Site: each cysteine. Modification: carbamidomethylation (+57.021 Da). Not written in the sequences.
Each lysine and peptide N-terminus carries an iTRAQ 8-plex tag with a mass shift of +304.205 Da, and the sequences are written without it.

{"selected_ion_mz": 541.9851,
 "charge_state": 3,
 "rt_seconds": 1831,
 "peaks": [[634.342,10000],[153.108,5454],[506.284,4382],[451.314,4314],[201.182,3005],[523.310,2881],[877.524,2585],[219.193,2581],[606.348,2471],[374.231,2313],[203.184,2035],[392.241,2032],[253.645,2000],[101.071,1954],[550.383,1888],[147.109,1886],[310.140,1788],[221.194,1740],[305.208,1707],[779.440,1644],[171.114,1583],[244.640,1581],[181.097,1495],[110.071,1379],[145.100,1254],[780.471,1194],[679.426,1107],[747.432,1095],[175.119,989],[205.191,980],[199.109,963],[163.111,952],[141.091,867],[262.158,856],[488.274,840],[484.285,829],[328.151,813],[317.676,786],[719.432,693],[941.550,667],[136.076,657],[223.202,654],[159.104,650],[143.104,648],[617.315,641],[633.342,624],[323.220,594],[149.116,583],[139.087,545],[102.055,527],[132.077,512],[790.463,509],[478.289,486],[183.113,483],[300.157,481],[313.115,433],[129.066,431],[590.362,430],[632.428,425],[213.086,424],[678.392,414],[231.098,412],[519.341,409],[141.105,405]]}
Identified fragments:
| m/z | ion |
|---|---|
| 451.31 | y1 +K |
| 550.38 | y2 +V |
| 679.43 | y3 +E |
| 780.47 | y4 +T |
| 877.52 | y5 +P |
| 392.24 | b1 +S |
| 506.28 | b2 +N |
| 634.34 | b3 +Q |
| 747.43 | b4 +I |
| 488.27 | b2-H2O |
| 617.32 | b3-NH3 |
| 478.29 | a2 |
| 606.35 | a3 |
| 719.43 | a4 |
| 101.07 | immonium Q |
| 102.06 | immonium E |
| 305.21 | whole tag |
Putative peptide: SNQIPTEVK (99%)
Elemental formula: C57[13C]14H122N18[15N]2O22 | Matched intensity: 41% | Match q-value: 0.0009 | Precursor neutral mass: 1622.933 Da | Order not fixed by the main ion series: none

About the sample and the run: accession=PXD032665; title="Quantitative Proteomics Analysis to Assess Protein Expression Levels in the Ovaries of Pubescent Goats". Sample organism: Capra hircus. Recorded for this sample: strain: Anhui white goat; material: ovary; itraq mix: prepubertal and pubertal ovaries. For digestion, trypsin was used. The instrument was Q Exactive HF.